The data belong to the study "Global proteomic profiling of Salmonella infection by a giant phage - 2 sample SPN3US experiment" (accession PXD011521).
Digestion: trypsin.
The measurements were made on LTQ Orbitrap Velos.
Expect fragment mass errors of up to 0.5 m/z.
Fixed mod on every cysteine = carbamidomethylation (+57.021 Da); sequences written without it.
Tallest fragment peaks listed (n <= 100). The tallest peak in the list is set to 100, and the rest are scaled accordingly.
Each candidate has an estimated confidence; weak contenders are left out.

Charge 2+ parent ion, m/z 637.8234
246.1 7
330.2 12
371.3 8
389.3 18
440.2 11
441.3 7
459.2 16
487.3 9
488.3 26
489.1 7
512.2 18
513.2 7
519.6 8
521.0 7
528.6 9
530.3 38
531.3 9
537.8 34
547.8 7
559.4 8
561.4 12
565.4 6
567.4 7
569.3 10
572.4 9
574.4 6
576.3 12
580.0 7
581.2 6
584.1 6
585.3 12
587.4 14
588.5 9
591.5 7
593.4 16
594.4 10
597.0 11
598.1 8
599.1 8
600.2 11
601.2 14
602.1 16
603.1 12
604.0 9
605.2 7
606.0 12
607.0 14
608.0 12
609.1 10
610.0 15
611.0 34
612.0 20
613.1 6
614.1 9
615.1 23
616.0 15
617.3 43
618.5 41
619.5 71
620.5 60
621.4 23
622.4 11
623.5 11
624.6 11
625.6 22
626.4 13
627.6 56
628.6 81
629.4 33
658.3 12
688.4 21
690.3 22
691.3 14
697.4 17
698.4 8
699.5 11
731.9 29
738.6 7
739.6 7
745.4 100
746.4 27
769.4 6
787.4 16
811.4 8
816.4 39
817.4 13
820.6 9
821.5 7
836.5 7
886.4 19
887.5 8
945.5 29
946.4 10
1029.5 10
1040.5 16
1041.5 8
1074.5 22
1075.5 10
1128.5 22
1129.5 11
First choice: SLEEAGAEVE(+14.02)VK (highly likely)
Elemental formula: C54H91N13O22
Calculated mass: 1273.6402 Da
Cleavages seen: 10 of 11
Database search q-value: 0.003
Observed mass: 1273.632 Da
Interpreted peaks: y7 (745.4); precursor-H2O++ (628.6); y5 (617.3); y8 (816.4); b5 (530.3); y10++ (537.8); y9 (945.5); y7 M+1 (746.4); y4 (488.3); b11 (1128.5); y10 (1074.5); y6 (688.4); b9 (886.4); b5-H2O (512.2); y3 (389.3); b8 (787.4); b4 (459.2); y8 M+1 (817.4); b3 (330.2); b7 (658.3); b11 M+1 (1129.5); y10 M+1 (1075.5); b6-H2O (569.3); b10 (1029.5); y9 M+1 (946.4); b5 M+1 (531.3); y3-H2O (371.3); b9 M+1 (887.5); y4 M+1 (489.1); y2 (246.1); b8-H2O (769.4)